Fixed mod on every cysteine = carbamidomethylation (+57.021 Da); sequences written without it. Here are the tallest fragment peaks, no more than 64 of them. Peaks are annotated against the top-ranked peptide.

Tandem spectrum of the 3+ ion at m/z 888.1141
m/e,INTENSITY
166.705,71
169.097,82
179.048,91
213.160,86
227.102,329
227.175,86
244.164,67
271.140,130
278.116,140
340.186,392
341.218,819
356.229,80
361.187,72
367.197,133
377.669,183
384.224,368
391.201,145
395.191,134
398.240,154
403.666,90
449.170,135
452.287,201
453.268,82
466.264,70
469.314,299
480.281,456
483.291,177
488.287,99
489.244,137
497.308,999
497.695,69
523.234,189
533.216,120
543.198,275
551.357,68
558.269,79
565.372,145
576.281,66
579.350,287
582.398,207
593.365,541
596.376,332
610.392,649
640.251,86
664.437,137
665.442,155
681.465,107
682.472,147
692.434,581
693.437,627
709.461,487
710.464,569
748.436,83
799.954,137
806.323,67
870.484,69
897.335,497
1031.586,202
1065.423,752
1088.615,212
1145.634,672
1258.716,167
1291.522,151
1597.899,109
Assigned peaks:
y2 +PK: 244.164
y3 +P: 341.218
y4 +F: 488.287
y6 +FL: 748.436
y9 +PSV: 1031.586
y10 +G: 1088.615
y11 +G: 1145.634
y12 +L: 1258.716
y15 +PEL: 1597.899
b4: 543.198
b5 +P: 640.251
b7 +PC: 897.335
b7++: 449.170
b8++ +P: 497.695
b9 +A: 1065.423
b9++: 533.216
b11 +PE: 1291.522
PEL internal: 340.186
PAPE internal: 395.191
PELL internal: 453.268
PPCPA internal: 523.234
Best match: (carb)-THTCPPCPAPELLGGPSVFLFPPK
Conf.: very strong
Chemical formula: C122H184N30O33S2; Precursor error: +4.5 ppm; Bond coverage: 14 of 23; Neutral mass: 2661.320 Da; Residues whose order the peaks leave open: T1-C4, P6-C7, P10-E11, P16-V18, F19-L20, P23-K24

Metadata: In terms of species, the sample is from Homo sapiens. Experimental condition: clinical group: histologically normal; time: adult; material: lung; extract: basic reversed-phase peptide fractionation; method: basic reversed-phase fractionation, LTQ Orbitrap Velos; fraction: 01. Proteolytic enzyme: trypsin. The spectra were recorded with HCD fragmentation.